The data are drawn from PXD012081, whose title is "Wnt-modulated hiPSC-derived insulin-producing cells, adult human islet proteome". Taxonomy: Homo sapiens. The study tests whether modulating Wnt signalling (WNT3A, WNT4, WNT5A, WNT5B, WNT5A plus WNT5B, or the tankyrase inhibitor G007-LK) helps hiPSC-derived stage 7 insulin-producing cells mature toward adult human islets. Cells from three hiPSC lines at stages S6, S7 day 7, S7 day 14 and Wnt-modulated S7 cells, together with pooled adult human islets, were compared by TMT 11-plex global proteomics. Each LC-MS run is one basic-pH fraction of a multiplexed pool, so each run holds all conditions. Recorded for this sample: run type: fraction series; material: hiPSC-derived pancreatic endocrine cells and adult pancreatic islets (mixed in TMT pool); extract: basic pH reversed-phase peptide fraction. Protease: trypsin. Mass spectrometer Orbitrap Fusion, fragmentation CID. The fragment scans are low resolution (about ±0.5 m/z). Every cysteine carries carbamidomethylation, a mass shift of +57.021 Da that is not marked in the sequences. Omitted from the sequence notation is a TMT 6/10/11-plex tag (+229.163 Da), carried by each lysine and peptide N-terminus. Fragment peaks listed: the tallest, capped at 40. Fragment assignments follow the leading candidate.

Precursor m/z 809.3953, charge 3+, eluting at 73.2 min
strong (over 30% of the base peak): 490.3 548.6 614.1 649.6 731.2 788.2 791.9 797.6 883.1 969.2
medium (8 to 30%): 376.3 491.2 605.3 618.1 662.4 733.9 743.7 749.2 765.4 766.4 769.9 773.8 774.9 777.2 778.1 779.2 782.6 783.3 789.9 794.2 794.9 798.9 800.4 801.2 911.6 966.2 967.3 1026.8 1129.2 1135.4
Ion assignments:
b10 2+ 649.6
b16 2+ 969.2
y2 490.3
b11 2+ 731.2
b8 2+ 548.6
b9 2+ 614.1
b14 2+ 883.1
b15 2+ 911.6
y4 662.4
y5 749.2
y2 isotope 491.2
y1 376.3
y7 966.2
y3 605.3
y7 isotope 967.3
Best match: RSGMYTVAMAYCGSGN(+0.98)NK
Posterior probability: 0.95
Other possibilities: RSGMYTVAMAYCGSGNN(+0.98)K [0.05]
Molecular formula: C96[13C]8H166N26[15N]2O32S3 | Matched intensity: 48% | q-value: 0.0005 | Taxon: Homo sapiens | Precursor neutral mass: 2425.164 Da | Stretches of unproven order: R1-A8, C12-G13